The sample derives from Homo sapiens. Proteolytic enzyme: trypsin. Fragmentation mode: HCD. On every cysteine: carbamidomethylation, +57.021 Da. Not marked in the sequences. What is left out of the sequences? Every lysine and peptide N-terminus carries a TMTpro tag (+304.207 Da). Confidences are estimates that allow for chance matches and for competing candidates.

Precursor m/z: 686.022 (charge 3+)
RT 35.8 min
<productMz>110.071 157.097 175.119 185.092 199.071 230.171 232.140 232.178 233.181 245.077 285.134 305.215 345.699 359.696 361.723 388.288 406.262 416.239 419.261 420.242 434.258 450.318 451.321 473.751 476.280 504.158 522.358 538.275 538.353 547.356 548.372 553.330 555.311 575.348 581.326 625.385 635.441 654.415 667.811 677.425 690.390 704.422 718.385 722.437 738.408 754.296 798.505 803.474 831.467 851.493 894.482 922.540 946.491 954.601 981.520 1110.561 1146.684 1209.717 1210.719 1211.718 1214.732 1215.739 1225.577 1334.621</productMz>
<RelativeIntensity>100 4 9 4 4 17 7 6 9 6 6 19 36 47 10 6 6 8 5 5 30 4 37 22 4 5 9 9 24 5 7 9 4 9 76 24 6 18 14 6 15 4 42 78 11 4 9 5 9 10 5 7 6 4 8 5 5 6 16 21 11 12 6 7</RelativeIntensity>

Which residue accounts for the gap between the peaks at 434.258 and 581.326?
The gap amounts to 147.068; the matching residue is phenylalanine (F) at residue mass 147.068.

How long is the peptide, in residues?
13 amino acid residues.

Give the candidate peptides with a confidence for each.
EFHLN(+0.98)ESGDPSSK, probability 0.99

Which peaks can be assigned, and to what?
110.071: H immonium
157.097: internal PS-CO
185.092: internal PS
245.077: internal N(+0.98)E
285.134: internal FH
305.215: cleaved tag
359.696: b3++
361.723: y4++
406.262: a1
416.239: b4++
434.258: b1
451.321: y1
473.751: b5++
538.275: b6++
538.353: y2
553.330: a2
581.326: b2
625.385: y3
667.811: b9++
690.390: a3
704.422: y4-H2O
718.385: b3
722.437: y4
803.474: a4
831.467: b4
894.482: y6
946.491: b5
981.520: y7
1110.561: y8
1225.577: y9
1334.621: b9

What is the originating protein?
Protein SET (SET, Q01105), residues 155 to 167; it is shared, with other genes numbering 1.

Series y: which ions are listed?
y1, y2, y3, y4, y6, y7, y8 and y9.

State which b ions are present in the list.
b1, b2, b3, b4, b5, b6 and b9.